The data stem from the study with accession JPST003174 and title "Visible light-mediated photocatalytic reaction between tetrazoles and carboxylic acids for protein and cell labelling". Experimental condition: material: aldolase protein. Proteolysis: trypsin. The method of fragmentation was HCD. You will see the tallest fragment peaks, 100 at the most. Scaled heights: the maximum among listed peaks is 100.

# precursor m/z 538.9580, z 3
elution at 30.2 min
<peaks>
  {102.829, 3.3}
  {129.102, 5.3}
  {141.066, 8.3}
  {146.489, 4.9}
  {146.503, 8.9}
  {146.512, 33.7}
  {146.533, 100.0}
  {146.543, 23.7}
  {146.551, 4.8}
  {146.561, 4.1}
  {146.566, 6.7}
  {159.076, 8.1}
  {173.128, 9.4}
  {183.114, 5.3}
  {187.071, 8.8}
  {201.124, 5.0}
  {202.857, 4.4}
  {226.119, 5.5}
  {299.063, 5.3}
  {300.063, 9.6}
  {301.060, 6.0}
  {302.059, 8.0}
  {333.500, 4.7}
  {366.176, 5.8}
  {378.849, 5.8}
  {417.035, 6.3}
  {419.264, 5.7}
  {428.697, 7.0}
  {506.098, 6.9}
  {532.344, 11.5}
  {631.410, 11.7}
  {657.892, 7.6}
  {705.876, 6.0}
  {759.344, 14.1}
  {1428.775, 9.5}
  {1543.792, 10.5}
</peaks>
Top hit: ADDGRPFPQVIK[Carbamidomethyl]SK
Match confidence: leaning, 70%
Peak assignments:
129.10,y1-H2O
159.08,a2
187.07,b2
419.26,y3
428.70,b8++
532.34,y4
631.41,y5
759.34,b7
1428.78,y12
1543.79,y13